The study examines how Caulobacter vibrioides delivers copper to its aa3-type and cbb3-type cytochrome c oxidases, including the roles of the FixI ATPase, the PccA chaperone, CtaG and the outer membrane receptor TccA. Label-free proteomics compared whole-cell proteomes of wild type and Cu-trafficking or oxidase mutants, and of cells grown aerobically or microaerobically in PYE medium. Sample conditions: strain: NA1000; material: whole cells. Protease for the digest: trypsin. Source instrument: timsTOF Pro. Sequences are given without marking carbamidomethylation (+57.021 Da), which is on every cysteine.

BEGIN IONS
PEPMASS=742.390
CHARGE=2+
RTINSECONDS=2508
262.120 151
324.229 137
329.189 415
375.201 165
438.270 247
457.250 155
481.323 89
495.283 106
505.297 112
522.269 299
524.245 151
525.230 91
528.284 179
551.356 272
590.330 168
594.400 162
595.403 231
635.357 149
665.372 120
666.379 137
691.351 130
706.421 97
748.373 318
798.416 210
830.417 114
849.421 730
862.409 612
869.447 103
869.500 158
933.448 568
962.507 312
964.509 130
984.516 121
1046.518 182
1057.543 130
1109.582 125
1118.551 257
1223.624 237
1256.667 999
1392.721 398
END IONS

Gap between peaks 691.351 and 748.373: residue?
Gap: 57.022 | Match: glycine (G) | Residue mass: 57.021

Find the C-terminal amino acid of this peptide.
R, that is, arginine.

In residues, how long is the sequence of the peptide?
Its length is 13 residues.

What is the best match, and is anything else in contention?
LFNFITGYAQPGR
How sure: very high

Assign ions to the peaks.
y3+ 329.189
y4+ 457.250
y5+ 528.284
y6+ 691.351
y7+ 748.373
y8+ 849.421
y9+ 962.507
y10+ 1109.582
y11+ 1223.624
b3+ 375.201
b4+ 522.269
b5+ 635.357
Probable co-eluting peptide: GGLPLLAPM(ox)SEVAGR [z=2] - b5+ 438.270, b6+ 551.356, y8+ 862.409, y9+ 933.448, y12+ 1256.667